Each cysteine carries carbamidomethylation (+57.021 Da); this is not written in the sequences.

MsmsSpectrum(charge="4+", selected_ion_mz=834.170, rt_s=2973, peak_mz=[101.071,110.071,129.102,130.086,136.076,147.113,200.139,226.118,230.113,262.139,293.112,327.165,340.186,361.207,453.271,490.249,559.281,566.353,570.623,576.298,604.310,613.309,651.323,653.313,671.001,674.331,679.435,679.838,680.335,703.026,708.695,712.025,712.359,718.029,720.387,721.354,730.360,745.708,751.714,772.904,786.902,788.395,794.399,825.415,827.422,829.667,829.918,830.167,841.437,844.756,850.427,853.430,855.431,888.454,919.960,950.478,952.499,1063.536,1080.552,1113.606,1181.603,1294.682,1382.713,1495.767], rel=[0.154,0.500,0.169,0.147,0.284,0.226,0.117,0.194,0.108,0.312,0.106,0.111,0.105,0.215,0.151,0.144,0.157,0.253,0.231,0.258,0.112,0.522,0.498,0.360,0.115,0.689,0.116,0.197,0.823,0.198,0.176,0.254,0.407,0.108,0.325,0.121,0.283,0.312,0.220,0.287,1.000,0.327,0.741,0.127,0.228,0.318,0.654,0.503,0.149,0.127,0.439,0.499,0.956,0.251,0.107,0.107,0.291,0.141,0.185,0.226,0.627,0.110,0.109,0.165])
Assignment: RATTEDRNTALETLHQ(deam)NSITQVSIYEVDK (about even, 45%) or RATTEDRNTALETLHQNSITQVSIYEVDK picked at isotope +1 (less likely, 35%) or RATTEDRNTALETLHQN(deam)SITQVSIYEVDK (less likely, 15%)
From protein: Actin-related protein 2/3 complex subunit 1A (ARPC1A, Q92747); Protein positions: 309-337; Neutral mass: 3332.651 Da
Fragment ions (first sequence): 786.902 = b14++, 855.431 = b15++, 829.918 = precursor-NH3++++, 1181.603 = y10, 830.167 = precursor-NH3++++ 13C, 110.071 = imm. H, 853.430 = y7, 653.313 = y5, 829.667 = precursor-H2O++++, 262.139 = y2, 952.499 = y8, 136.076 = imm. Y, 730.360 = b13++, 570.623 = b15+++, 147.113 = y1, 361.207 = y3, 679.838 = b12++, 1080.552 = y9, 129.102 = y1-H2O, 1495.767 = y13, 559.281 = b5, 101.071 = imm. Q, 130.086 = y1-NH3, 490.249 = y4, 1063.536 = y9-NH3, 721.354 = b13-H2O++, 327.165 = y5++, 1294.682 = y11, 230.113 = internal TQ, 919.960 = b16++, 293.112 = internal YE

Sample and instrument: The material is from Homo sapiens. Sample conditions: strain: HEK293; material: cells; extract: total proteome; method: SILAC labelling; fraction: 02. Proteins were proteolysed with trypsin. Dissociation method: HCD.